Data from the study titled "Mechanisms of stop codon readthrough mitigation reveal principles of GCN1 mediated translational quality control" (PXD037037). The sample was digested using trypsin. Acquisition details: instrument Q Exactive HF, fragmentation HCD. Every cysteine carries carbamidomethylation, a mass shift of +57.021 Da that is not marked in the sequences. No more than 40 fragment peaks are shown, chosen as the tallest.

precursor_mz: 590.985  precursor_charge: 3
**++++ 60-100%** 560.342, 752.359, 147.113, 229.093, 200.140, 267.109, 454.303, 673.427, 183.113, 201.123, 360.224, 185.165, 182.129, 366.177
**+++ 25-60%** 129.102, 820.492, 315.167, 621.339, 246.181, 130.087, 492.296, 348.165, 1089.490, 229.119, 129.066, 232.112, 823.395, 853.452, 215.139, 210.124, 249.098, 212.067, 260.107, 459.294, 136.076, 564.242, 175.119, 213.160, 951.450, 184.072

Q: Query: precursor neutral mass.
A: 1769.933 Da, calculated as (m/z − 1.00728) × 3.

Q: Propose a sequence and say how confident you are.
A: EHVESLGAQFLTVNVK [very strong]

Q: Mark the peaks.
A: 129.066 is int(GA) | 129.102 is y1-H2O | 130.087 is y1-NH3 | 147.113 is y1 | 183.113 is int(SL-H2O) | 201.123 is int(SL) | 215.139 is int(LT) | 229.119 is int(VE) | 246.181 is y2 | 249.098 is b2-H2O | 267.109 is b2 | 315.167 is int(TVN) | 360.224 is y3 | 366.177 is b3 | 459.294 is y4 | 560.342 is y5 | 564.242 is b5-H2O | 673.427 is y6 | 752.359 is b7 | 820.492 is y7 | 823.395 is b8 | 951.450 is b9